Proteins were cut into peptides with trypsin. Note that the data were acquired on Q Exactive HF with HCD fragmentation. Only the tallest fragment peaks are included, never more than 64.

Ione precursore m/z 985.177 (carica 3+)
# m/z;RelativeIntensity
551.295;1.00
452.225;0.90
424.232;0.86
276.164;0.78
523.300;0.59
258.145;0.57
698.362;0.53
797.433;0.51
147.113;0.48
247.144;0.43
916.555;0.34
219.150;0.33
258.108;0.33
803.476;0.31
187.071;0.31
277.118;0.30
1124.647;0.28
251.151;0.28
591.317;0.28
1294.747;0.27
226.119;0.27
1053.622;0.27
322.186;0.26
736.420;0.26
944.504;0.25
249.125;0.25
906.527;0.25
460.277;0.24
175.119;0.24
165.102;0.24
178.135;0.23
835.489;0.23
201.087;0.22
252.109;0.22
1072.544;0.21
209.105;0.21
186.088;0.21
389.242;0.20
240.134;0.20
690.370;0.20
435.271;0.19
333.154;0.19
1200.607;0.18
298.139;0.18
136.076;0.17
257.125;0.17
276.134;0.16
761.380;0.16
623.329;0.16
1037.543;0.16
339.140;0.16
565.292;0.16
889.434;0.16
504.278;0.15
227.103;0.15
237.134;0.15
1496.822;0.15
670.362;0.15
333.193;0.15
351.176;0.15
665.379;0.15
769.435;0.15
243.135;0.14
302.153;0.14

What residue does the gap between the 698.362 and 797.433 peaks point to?
It works out to 99.071, which fits valine (V) (residue mass 99.068).

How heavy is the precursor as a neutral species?
A neutral mass of 2952.509 Da follows from (m/z − 1.00728) × 3.

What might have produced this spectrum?
- LSNHVFVFQGAGEAAMGIAHLLVMALEK [0.99]

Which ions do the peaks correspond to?
y1 (147.113), internal QG (186.088), internal GE (187.071), internal EA (201.087), internal AH (209.105), internal VF-CO (219.150), internal HV (237.134), internal LE (243.135), internal VF (247.144), internal HL (251.151), internal NH (252.109), internal QGA (257.125), internal AGE (258.108), y2-H2O (258.145), internal FQ (276.134), b3-NH3 (298.139), internal MGI (302.153), internal IAH (322.186), internal FQG (333.154), internal SNH (339.140), internal NHV (351.176), y3 (389.242), a4 (424.232), internal IAHL (435.271), b4 (452.225), y4 (460.277), a5 (523.300), b5 (551.295), b10 2+ (565.292), y5 (591.317), b6 (698.362), a7 (769.435), b7 (797.433), y7 (803.476), y8 (916.555), b8 (944.504), y9 (1053.622), b9 (1072.544), y10 (1124.647), b11 (1200.607), y12 (1294.747), y14 (1496.822)

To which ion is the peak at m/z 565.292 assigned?
That's b10 2+ at m/z 565.292, in other words the first 10 residues (LSNHVFVFQG), charge 2+.

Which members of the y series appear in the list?
y1, y3, y4, y5, y7, y8, y9, y10, y12 and y14.